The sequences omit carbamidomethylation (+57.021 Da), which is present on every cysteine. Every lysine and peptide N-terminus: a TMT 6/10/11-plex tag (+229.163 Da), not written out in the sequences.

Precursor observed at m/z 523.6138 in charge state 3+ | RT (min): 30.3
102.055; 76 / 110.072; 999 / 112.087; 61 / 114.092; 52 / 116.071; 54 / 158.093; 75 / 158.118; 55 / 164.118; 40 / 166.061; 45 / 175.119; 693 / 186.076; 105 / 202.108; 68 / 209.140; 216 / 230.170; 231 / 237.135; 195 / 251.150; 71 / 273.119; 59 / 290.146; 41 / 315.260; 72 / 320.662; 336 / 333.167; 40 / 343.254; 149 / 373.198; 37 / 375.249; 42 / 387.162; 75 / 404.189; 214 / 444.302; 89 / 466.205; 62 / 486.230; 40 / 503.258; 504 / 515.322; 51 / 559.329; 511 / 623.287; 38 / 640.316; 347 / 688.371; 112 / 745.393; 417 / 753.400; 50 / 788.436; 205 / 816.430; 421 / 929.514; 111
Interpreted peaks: 175.12 -> y1+ +R | 290.15 -> y2+ +D | 404.19 -> y3+ +N | 503.26 -> y4+ +V | 640.32 -> y5+ +H | 320.66 -> y5++ | 753.40 -> y6+ +I | 343.25 -> b1+ +L | 444.30 -> b2+ +T | 559.33 -> b3+ +D | 688.37 -> b4+ +E | 745.39 -> b5+ +G | 816.43 -> b6+ +A | 929.51 -> b7+ +I | 158.09 -> y1-NH3+ | 273.12 -> y2-NH3+ | 387.16 -> y3-NH3+ | 486.23 -> y4-NH3+ | 623.29 -> y5-NH3+ | 315.26 -> a1+ | 788.44 -> a6+ | 209.14 -> int. HV-CO | 237.14 -> int. HV | 251.15 -> int. IH | 466.21 -> int. HVND | 102.06 -> E immonium | 110.07 -> H immonium | 112.09 -> R-NH3 immonium | 230.17 -> tag ion
Peptide: LTDEGAIHVNDR
Reliability: 99%
Molecular formula: C63[13C]4H110N19[15N]O23 | Theoretical neutral mass: 1567.8157 Da | Share of listed intensity explained: 92% | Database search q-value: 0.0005 | Source protein: SEC24 homolog B, COPII coat complex component (Sec24b, Q80ZX0) | Protein's organism: Mus musculus | Order taken from the database: none

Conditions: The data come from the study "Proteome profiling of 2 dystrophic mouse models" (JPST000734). Sample from Mus musculus. The sample: strain: C57BL/6 background; material: tibialis anterior muscle; health: mixed: healthy and Duchenne muscular dystrophy models; multiplexed genotypes: wild type, mdx, mdx52 (3 mice each); fraction: IEF fraction 45. The protease used was trypsin. Precursors were fragmented using HCD; instrument: Q Exactive.